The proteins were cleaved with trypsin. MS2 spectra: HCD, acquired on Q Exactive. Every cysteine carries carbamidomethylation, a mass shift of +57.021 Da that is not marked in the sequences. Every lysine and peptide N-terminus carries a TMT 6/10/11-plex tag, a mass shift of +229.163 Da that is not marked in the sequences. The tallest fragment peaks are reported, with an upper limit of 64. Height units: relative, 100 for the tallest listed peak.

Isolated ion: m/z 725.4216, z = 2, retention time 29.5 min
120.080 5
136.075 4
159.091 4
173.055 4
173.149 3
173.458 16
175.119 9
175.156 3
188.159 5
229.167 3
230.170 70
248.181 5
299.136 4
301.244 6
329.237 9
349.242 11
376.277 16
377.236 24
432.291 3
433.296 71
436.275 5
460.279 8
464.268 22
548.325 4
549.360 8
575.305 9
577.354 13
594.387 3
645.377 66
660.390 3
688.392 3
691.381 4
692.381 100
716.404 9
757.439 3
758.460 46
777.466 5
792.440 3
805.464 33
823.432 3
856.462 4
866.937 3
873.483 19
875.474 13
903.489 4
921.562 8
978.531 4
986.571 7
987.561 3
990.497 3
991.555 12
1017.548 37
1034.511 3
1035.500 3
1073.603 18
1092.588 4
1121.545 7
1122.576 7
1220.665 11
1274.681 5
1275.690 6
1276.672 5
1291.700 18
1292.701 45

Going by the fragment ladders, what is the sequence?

For precursor m/z 725.4216 and charge 2+: neutral mass 1448.829 Da.

From a start of water plus a proton (19.018), the y ions read from the C-terminal end:
y1 376.277: +357.259 = K(+229.16)
y2 433.296: +57.019 = G
y3 548.325: +115.029 = D
y4 645.377: +97.052 = P
y5 758.460: +113.083 = L/I
y6 873.483: +115.023 = D
y7 986.571: +113.088 = L/I
y8 1073.603: +87.032 = S
How far from the last y ion to MH+? 376.23 = F with the terminal +229.16

Starting from a proton (1.007), the b series reads from the N-terminus:
b1 377.236: +376.229 = F with the terminal +229.16
b2 464.268: +87.032 = S
b3 577.354: +113.086 = L/I
b4 692.381: +115.027 = D
b5 805.464: +113.083 = L/I
b7 1017.548: +212.084 = a gap that may be D + P (this step gives no order)
Last b -> MH+ - H2O (whole peptide): 414.28 = a gap that may be G + K(+229.16) (this step gives no order)

We match the spectrum to FSIDLPDGK, calculated mass 1448.828 Da. The steps do not tell L from I, so the letters chosen there are not shown by the ladders.

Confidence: very high, 99%
Assignments:
120.080	imm. F
173.055	internal-DG
230.170	cleaved tag
349.242	a1
376.277	y1
377.236	b1
433.296	y2
436.275	a2
464.268	b2
548.325	y3
549.360	a3
577.354	b3
645.377	y4
692.381	b4
758.460	y5
777.466	a5
805.464	b5
856.462	y6-NH3
873.483	y6
986.571	y7
1017.548	b7
1073.603	y8